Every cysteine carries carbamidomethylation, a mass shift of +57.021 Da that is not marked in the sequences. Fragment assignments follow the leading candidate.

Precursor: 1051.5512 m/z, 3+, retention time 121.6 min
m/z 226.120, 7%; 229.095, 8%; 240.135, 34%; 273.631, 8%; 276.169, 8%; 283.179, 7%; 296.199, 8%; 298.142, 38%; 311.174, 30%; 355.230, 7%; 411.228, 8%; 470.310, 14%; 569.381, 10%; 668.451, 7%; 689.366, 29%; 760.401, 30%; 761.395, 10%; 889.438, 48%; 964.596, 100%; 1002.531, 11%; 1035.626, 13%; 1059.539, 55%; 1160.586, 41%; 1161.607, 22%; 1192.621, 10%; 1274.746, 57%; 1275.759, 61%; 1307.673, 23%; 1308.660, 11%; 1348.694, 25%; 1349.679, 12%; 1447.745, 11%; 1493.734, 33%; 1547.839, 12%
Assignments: y2+ 276.169; y6+ 689.366; y7+ 760.401; y8+ 889.438; y9+ 1002.531; y10+ 1059.539; y11+ 1160.586; y22-H2O++ 1161.607; b11+ 1192.621; y12+ 1307.673; b13+ 1348.694; b14+ 1447.745; y14+ 1493.734
Assignment: GLAQSLNEHEIGVVVLGEFTGIEAGQEVTR (highly likely)
Formula: C137H222N38O47
Precursor mass error: +5.3 ppm
Matched intensity: 43%
Bond coverage: 12 of 29
Residues whose order the peaks leave open: G1-I11, G12-V13, V15-L16, G17-E18, G25-V28, T29-R30

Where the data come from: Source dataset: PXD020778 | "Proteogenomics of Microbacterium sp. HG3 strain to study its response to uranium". The sample was taken from Microbacterium sp. Conditions of this sample: strain: HG3. Digestion: trypsin. What were the spectra measured on? Q Exactive HF.